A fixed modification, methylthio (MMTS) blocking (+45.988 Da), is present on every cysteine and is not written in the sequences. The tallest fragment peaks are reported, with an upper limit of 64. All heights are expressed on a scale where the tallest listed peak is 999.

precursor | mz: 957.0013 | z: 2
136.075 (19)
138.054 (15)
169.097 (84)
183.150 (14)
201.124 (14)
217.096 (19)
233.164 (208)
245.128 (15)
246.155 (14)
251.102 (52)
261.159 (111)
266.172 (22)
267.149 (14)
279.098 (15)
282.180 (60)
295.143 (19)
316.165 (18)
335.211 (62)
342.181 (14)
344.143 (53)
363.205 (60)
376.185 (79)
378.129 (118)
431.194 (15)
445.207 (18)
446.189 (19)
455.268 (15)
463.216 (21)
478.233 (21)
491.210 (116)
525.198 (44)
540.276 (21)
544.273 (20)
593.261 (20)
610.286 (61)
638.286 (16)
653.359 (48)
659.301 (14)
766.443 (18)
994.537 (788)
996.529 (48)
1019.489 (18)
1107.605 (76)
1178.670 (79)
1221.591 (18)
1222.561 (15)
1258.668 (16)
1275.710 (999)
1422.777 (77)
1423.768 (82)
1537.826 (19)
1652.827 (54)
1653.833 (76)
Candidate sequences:
- FLDDFPAIPMILTYTR (99%)
Molecular formula: C91H137N19O24S; Precursor mass error: +4.0 ppm; Bonds covered: 8 of 15; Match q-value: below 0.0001; Protein match: Mevalonate kinase (ERG12, P07277)
Marked peaks:
136.075 (19) [immonium Y]
138.054 (15) [unknown]
169.097 (84) [internal PA]
183.150 (14) [unknown]
201.124 (14) [unknown]
217.096 (19) [unknown]
233.164 (208) [a2]
245.128 (15) [internal FP]
246.155 (14) [unknown]
251.102 (52) [unknown]
261.159 (111) [b2]
266.172 (22) [unknown]
267.149 (14) [unknown]
279.098 (15) [unknown]
282.180 (60) [internal PAI]
295.143 (19) [unknown]
316.165 (18) [internal FPA]
335.211 (62) [unknown]
342.181 (14) [internal IPM]
344.143 (53) [internal LDD]
363.205 (60) [unknown]
376.185 (79) [b3]
378.129 (118) [internal DDF]
431.194 (15) [internal DFPA]
445.207 (18) [unknown]
446.189 (19) [unknown]
455.268 (15) [internal IPMI]
463.216 (21) [a4]
478.233 (21) [unknown]
491.210 (116) [b4]
525.198 (44) [unknown]
540.276 (21) [y4]
544.273 (20) [unknown]
593.261 (20) [unknown]
610.286 (61) [a5]
638.286 (16) [b5]
653.359 (48) [y5]
659.301 (14) [unknown]
766.443 (18) [y6]
994.537 (788) [y8]
996.529 (48) [unknown]
1019.489 (18) [unknown]
1107.605 (76) [unknown]
1178.670 (79) [unknown]
1221.591 (18) [unknown]
1222.561 (15) [unknown]
1258.668 (16) [unknown]
1275.710 (999) [y11]
1422.777 (77) [y12]
1423.768 (82) [y12 13C]
1537.826 (19) [unknown]
1652.827 (54) [y14]
1653.833 (76) [y14 13C]

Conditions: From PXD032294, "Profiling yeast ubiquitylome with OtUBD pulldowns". In terms of species, the sample is from Saccharomyces cerevisiae. Sample details: material: whole cell lysate, affinity pulldown eluate; medium: YPD; time: mid-exponential phase. Proteins were digested with trypsin. Instrument used: Q Exactive.